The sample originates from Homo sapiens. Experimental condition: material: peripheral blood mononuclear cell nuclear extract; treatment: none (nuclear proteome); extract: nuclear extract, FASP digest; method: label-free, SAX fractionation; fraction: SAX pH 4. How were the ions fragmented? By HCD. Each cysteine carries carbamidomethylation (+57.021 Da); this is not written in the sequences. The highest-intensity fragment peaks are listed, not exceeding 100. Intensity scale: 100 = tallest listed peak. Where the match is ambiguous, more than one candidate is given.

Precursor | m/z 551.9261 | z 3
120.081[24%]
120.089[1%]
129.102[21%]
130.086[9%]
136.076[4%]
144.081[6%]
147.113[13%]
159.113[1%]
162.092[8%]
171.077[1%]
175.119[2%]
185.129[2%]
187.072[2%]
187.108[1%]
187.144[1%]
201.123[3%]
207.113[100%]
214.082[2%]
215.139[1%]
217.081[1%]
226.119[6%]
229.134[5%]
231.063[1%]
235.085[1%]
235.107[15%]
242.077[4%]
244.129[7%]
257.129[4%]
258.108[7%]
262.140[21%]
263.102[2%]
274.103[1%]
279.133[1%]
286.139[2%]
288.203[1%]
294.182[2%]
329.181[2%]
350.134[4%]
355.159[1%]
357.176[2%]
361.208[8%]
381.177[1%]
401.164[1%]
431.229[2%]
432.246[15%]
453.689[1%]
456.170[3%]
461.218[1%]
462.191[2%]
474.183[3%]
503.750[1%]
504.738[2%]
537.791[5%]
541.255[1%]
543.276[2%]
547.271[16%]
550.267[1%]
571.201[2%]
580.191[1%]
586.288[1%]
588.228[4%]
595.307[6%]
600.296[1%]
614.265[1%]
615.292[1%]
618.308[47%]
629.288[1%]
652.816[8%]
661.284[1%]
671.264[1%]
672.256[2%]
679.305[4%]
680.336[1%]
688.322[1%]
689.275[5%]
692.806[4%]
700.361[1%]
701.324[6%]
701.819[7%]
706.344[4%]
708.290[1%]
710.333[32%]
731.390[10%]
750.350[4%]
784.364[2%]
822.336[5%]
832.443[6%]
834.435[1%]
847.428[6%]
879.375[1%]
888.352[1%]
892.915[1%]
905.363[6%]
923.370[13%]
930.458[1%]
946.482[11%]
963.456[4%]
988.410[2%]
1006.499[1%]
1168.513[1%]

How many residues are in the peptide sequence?
Its length is 15 residues.

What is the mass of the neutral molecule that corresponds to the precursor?
Computed: 1652.756 Da. Method: (m/z − 1.00728) × 3.

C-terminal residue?
Lysine, symbol K.

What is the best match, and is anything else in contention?
SFDDDKNTLADAVDK (confidence 99%)

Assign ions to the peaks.
147.11 -> y1; 262.14 -> y2; 361.21 -> y3; 432.25 -> y4; 547.27 -> y5; 618.31 -> y6; 731.39 -> y7; 832.44 -> y8; 946.48 -> y9; 537.79 -> y10 2+; 595.31 -> y11 2+; 652.82 -> y12 2+; 710.33 -> y13 2+; 235.11 -> b2; 350.13 -> b3; 580.19 -> b5; 708.29 -> b6; 923.37 -> b8; 462.19 -> b8 2+; 129.10 -> y1-H2O; 130.09 -> y1-NH3; 244.13 -> y2-H2O; 600.30 -> y6-H2O; 701.32 -> y13-H2O 2+; 701.82 -> y13-NH3 2+; 905.36 -> b8-H2O; 207.11 -> a2; 185.13 -> int(LA); 187.07 -> int(AD); 187.14 -> int(TL-CO); 215.14 -> int(TL); 231.06 -> int(DD); 258.11 -> int(ADA); 263.10 -> int(FD); 286.14 -> int(DAV); 329.18 -> int(NTL); 357.18 -> int(ADAV); 401.16 -> int(DAVD); 474.18 -> int(DDDK); 120.08 -> immonium F

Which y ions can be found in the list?
y1, y2, y3, y4, y5, y6, y7, y8, y9, y10, y11, y12 and y13.

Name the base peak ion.
Ion a2 is the peak at m/z 207.113: the first 2 residues (SF), charge 1+, minus CO.

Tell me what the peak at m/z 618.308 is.
The peak at m/z 618.308 is y6: the last 6 residues (ADAVDK), charge 1+.